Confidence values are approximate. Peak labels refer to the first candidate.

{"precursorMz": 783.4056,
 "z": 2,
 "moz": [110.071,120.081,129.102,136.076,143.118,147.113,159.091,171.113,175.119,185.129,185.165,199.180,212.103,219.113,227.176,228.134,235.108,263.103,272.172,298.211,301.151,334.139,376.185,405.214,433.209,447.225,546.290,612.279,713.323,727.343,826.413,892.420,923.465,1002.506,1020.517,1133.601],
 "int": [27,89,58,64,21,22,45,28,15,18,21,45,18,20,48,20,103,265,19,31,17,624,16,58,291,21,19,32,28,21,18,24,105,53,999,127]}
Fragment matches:
m/z 147.113: y1
m/z 612.279: y5
m/z 713.323: y6
m/z 826.413: y7
m/z 923.465: y8
m/z 1020.517: y9
m/z 1133.601: y10
m/z 263.103: b2
m/z 334.139: b3
m/z 433.209: b4
m/z 546.290: b5
m/z 129.102: y1-H2O
m/z 1002.506: y9-H2O
m/z 235.108: a2
m/z 405.214: a4
m/z 143.118: int AV-CO
m/z 171.113: int AV
m/z 219.113: int FA
m/z 120.081: imm. F
Top candidate: DFAVIPPLTC[Carbamidomethyl]GTFK (99%)
Monoisotopic mass: 1564.7960 Da
Matched intensity: 86%
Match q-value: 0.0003
From protein: JmjC domain-containing protein (NEMVEDRAFT_v1g172835, A7SPF6)
Position in protein: 145-158
Organism: Nematostella vectensis

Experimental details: Species sampled: Nematostella vectensis. The sample was digested using trypsin. MS instrument: Q Exactive. Charge deconvolution was applied to those fragments whose charge was readable.